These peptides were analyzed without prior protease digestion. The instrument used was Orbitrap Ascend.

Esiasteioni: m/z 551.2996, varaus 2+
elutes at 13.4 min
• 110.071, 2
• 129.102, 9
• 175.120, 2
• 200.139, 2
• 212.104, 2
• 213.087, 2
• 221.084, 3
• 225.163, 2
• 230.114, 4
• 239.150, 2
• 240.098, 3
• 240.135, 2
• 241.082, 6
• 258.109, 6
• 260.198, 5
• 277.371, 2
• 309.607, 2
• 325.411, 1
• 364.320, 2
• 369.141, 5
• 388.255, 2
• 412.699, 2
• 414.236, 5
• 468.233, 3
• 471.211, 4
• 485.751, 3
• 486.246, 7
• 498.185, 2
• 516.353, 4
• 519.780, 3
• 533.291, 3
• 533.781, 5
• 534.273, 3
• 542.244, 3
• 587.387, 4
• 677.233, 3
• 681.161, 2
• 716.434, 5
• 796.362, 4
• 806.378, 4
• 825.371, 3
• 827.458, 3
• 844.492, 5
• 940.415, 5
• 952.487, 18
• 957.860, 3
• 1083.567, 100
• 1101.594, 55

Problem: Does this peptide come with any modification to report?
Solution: No modifications to list.

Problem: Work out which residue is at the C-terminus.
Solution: L/I, that is, leucine or isoleucine.

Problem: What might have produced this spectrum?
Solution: QEQEAKQKL
Confidence in the match: high
Lower-ranked matches: none

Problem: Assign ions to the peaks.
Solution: [(230.114, "a2"), (240.098, "b2-H2O"), (241.082, "b2-NH3"), (258.109, "b2"), (260.198, "y2"), (369.141, "b3-NH3"), (388.255, "y3"), (412.699, "b7-H2O(2+)"), (414.236, "y7-NH3(2+)"), (485.751, "b8(2+)"), (498.185, "b4-NH3"), (516.353, "y4"), (587.387, "y5"), (716.434, "y6"), (825.371, "b7-NH3"), (827.458, "y7-NH3"), (844.492, "y7"), (952.487, "b8-H2O"), (1101.594, "precursor")]